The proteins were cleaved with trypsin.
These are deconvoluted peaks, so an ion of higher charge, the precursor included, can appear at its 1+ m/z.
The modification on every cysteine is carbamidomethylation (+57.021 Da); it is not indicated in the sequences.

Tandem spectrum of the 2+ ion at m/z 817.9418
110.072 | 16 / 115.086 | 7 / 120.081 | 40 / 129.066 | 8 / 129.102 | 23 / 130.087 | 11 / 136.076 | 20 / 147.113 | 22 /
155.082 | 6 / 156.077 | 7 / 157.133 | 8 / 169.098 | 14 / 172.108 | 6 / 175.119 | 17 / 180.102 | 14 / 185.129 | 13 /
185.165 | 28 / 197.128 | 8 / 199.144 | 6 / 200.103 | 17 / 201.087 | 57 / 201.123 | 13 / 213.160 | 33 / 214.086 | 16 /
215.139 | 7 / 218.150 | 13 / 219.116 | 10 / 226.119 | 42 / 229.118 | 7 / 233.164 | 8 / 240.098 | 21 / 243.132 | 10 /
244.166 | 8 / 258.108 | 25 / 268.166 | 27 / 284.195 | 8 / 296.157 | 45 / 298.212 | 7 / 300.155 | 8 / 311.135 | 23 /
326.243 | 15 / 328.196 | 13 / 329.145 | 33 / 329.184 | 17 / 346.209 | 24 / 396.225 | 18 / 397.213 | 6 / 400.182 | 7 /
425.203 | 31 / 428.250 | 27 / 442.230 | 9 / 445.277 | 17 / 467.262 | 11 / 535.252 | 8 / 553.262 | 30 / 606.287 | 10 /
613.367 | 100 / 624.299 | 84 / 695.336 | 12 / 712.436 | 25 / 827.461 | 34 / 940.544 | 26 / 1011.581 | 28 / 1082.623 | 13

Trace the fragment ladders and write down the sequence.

The neutral mass of the precursor (m/z 817.9418, 2+) is 1633.869 Da.

y ions in order from the C-terminus, measured from water plus a proton (19.018):
y1 147.113: +128.095 = K
y2 218.150: +71.037 = A
y3 346.209: +128.059 = Q
y4 445.277: +99.068 = V
y6 613.367: +168.090 = a gap consistent with A + P
y7 712.436: +99.069 = V
y8 827.461: +115.025 = D
y9 940.544: +113.083 = L/I
y10 1011.581: +71.037 = A
y11 1082.623: +71.042 = A
From the last y ion to the whole peptide (MH+): 552.25 = a gap, left open

b series, read from the N-terminus, starting from a proton (1.007):
b? 296.157: +295.150 = a gap, left open
b? 425.203: +129.046 = E
b? 553.262: +128.059 = Q
b? 624.299: +71.037 = A
b? 695.336: +71.037 = A

From these steps alone: <295.150>EQAALDV<168.090>VQAK. L stands for leucine or isoleucine, which have the same mass.

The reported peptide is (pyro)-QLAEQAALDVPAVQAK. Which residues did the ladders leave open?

(pyro)-QLA weighs 295.153, for the gap of 295.150.
PA weighs 168.090, for the gap of 168.090.
Total: 1633.868 Da calculated, 1633.869 Da from the precursor.

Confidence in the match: confident, 99%
Fragment matches: 147.113 y1 | 218.150 y2 | 346.209 y3 | 445.277 y4 | 613.367 y6 | 712.436 y7 | 827.461 y8 | 940.544 y9 | 1011.581 y10 | 1082.623 y11 | 296.157 b3 | 425.203 b4 | 553.262 b5 | 624.299 b6 | 695.336 b7 | 129.102 y1-H2O | 130.087 y1-NH3 | 201.123 y2-NH3 | 328.196 y3-H2O | 329.184 y3-NH3 | 428.250 y4-NH3 | 535.252 b5-H2O | 606.287 b6-H2O | 197.128 a2 | 268.166 a3 | 157.133 internal LA-CO | 169.098 internal PA | 172.108 internal QA-CO | 185.129 internal LA | 200.103 internal QA | 201.087 internal AE | 229.118 internal LD | 240.098 internal EQ-H2O | 258.108 internal EQ | 300.155 internal ALD | 311.135 internal AEQ-H2O | 329.145 internal AEQ | 396.225 internal PAVQ | 400.182 internal AEQA | 442.230 internal LAEQ | 467.262 internal PAVQA